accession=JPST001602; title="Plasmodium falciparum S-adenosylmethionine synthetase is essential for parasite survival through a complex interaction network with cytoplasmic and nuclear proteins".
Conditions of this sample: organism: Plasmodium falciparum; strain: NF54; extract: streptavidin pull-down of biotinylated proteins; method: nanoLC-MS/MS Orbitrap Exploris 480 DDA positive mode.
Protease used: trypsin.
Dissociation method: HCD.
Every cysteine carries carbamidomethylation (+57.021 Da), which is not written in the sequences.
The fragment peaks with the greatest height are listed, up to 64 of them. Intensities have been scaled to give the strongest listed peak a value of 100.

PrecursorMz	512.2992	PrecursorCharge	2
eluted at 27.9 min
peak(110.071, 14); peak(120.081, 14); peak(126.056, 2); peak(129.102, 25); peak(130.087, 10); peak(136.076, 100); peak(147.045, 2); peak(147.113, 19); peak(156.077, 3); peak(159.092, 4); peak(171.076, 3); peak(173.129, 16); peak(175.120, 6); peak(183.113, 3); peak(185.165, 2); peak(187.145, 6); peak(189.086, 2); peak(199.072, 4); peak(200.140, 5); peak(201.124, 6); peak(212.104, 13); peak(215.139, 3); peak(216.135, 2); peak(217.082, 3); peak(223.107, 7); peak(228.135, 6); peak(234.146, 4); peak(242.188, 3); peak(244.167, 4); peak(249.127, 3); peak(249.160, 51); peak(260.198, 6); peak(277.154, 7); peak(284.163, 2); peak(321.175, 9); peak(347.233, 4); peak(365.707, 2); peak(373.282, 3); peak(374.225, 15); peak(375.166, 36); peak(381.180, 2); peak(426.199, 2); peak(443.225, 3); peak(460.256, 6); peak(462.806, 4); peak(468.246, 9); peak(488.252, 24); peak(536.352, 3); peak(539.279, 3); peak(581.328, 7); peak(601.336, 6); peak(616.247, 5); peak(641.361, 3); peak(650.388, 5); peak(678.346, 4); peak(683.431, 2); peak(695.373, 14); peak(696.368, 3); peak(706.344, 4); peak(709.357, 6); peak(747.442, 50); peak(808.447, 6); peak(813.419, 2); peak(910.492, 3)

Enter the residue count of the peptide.
It contains 8 residues.

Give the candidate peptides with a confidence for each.
IYPNYIIK
Estimated probability: 0.98

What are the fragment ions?
y1-H2O+ = 129.102, y1-NH3+ = 130.087, imm(Y) = 136.076, y1+ = 147.113, internal PN = 212.104, y2-H2O+ = 242.188, a2+ = 249.160, y2+ = 260.198, b2+ = 277.154, y3+ = 373.282, y6++ = 374.225, internal YPN = 375.166, a4+ = 460.256, b4+ = 488.252, internal PNYII = 601.336, y5+ = 650.388, y6+ = 747.442

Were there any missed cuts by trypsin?
None present.

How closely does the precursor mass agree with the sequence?
Taking 512.2973 as the calculated m/z, the error equals +3.7 ppm.

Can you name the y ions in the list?
y1, y2, y3, y5 and y6.